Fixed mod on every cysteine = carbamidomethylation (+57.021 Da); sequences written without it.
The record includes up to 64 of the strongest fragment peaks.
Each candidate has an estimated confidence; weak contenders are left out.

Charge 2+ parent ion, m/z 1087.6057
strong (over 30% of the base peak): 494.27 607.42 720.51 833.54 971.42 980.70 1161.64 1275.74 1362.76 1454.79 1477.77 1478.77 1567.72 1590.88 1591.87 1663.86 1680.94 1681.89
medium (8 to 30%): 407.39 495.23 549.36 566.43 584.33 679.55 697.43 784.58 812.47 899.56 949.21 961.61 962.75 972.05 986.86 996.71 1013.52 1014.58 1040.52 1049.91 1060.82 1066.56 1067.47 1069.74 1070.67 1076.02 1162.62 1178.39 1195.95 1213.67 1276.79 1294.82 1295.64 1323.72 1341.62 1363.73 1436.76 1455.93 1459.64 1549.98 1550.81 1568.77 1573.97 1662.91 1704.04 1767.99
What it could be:
- TIQQLLDSNAEQLLISFIK (prob. 99%)
Modified residues: none; Elemental formula: C98H164N24O31; Theoretical neutral mass: 2173.1994 Da; Precursor mass error: -1.2 ppm; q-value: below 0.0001; Neutral mass: 2173.197 Da; Residues whose order the peaks leave open: T1-I2, A10-E11, F17-K19
Annotated peaks: y3 = 407.39, y4 = 494.27, y5 = 607.42, y6 = 720.51, y7 = 833.54, y8 = 961.61, y10 = 1161.64, y11 = 1275.74, y12 = 1362.76, y13 = 1477.77, y14 = 1590.88, y15 = 1704.04, y17(2+) = 980.70, b5 = 584.33, b6 = 697.43, b7 = 812.47, b8 = 899.56, b9 = 1013.52, b11 = 1213.67, b12 = 1341.62, b13 = 1454.79, b14 = 1567.72, b15 = 1680.94, b16 = 1767.99, b5-H2O = 566.43, b6-H2O = 679.55, b10-H2O = 1066.56, b10-NH3 = 1067.47, b12-H2O = 1323.72, b13-H2O = 1436.76, b15-H2O = 1662.91, b15-NH3 = 1663.86, y4+i = 495.23, b9+i = 1014.58, y10+i = 1162.62, y11+i = 1276.79, y12+i = 1363.73, b13+i = 1455.93, y13+i = 1478.77, b14+i = 1568.77, y14+i = 1591.87, b15+i = 1681.89

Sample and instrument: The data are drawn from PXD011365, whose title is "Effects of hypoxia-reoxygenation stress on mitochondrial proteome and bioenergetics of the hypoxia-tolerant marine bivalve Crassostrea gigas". Sampled organism(s): Magallana gigas. Digestion of the proteins employed trypsin. Fragmented using CID. MS2 resolution: low (0.5 m/z tolerance).